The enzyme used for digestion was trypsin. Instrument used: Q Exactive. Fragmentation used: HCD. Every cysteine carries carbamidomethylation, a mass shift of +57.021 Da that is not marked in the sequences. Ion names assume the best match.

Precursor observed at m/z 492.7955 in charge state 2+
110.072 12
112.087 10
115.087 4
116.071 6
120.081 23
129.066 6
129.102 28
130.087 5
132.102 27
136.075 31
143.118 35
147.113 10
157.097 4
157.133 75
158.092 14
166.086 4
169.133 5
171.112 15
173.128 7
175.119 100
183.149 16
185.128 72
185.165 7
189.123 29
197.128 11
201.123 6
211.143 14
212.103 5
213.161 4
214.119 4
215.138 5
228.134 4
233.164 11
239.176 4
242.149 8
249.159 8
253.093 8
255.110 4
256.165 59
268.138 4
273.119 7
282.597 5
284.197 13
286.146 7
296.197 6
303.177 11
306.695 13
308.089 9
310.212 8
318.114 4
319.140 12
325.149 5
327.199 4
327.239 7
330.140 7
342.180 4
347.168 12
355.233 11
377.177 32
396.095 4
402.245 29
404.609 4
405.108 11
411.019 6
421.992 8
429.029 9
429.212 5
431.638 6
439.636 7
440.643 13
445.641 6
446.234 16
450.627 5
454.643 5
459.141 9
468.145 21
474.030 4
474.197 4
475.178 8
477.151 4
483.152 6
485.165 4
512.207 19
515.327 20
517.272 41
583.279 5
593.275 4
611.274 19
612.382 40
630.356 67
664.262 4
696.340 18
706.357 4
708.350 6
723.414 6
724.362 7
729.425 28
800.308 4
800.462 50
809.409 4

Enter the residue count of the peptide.
It has 9 residues.

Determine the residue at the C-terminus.
Arginine, i.e. R.

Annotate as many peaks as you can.
175.119 y1 +R, 515.327 y4 +NIL, 630.356 y5 +D, 800.462 y7 +GI, 185.128 b2 +AL, 242.149 b3 +G, 355.233 b4 +I, 158.092 y1-NH3, 157.133 a2, 327.239 a4, 284.197 int. LGI, 112.087 R-NH3 immonium

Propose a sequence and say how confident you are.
{"ALGIDNILR": 0.90}

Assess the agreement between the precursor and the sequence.
The calculated m/z equals 492.7955; accordingly, the error equals +0.1 ppm.

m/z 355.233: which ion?
The peak at m/z 355.233 is the ion b4, which here means the first 4 residues (ALGI), charge 1+.

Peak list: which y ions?
y1, y4, y5 and y7.

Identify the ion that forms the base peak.
The peak at m/z 175.119 is the ion y1, which here means the last residue (R), charge 1+.